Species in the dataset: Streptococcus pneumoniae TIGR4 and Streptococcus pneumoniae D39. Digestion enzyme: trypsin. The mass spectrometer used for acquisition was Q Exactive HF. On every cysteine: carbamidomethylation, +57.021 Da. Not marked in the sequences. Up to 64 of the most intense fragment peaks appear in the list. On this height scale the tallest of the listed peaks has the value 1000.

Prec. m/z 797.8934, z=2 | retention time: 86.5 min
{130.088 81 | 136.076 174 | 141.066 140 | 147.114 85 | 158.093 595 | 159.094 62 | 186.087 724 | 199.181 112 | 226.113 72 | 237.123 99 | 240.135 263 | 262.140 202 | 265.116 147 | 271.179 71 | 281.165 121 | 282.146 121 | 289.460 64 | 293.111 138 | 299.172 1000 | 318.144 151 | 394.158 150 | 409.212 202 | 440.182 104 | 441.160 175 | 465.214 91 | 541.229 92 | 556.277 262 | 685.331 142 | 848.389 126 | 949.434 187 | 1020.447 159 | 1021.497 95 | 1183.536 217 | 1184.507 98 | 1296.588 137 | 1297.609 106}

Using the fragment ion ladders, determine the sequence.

The precursor at m/z 797.8934 with charge 2+ has a neutral mass of 1593.772 Da.

The y series is read from the C-terminus and starts from water plus a proton (19.018):
y1 147.114: +128.096 = K
y2 262.140: +115.026 = D
y3 409.212: +147.072 = F
y4 556.277: +147.065 = F
y5 685.331: +129.054 = E
y6 848.389: +163.058 = Y
y7 949.434: +101.045 = T
y9 1183.536: +234.102 = tentatively A + Y, or F + S, or H + P, order unknown
Step from the final y ion to the whole peptide (MH+): 411.24 = an unassigned stretch

Here is the b series, read from the N-terminus and starting from a proton (1.007):
b2 186.087: +185.080 = tentatively A + N, or G + Q, order unknown
b3 299.172: +113.085 = L/I

Given the precursor mass, the b ion at 299.172 and the y ion at 1183.536 break bonds that are 113.08 apart: L/I

These steps get as far as <185.080>LL<234.102>TYEFFDK, leaving the gaps open. Read L as L or I.

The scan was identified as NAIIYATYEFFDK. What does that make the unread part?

NA weighs 185.080, for the gap of 185.080.
YA weighs 234.100, for the gap of 234.102.
The whole peptide comes to 1593.772 Da, against 1593.772 measured.

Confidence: 99%
Labelled peaks: {"147.114": "y1+", "262.140": "y2+", "409.212": "y3+", "556.277": "y4+", "685.331": "y5+", "848.389": "y6+", "949.434": "y7+", "1020.447": "y8+", "1183.536": "y9+", "186.087": "b2+", "299.172": "b3+", "130.088": "y1-NH3+", "281.165": "b3-H2O+", "282.146": "b3-NH3+", "1021.497": "b9-H2O+", "158.093": "a2+", "271.179": "a3+", "440.182": "internal-YEF", "541.229": "internal-TYEF", "136.076": "Y immonium", "159.094": "a2+ M+1"}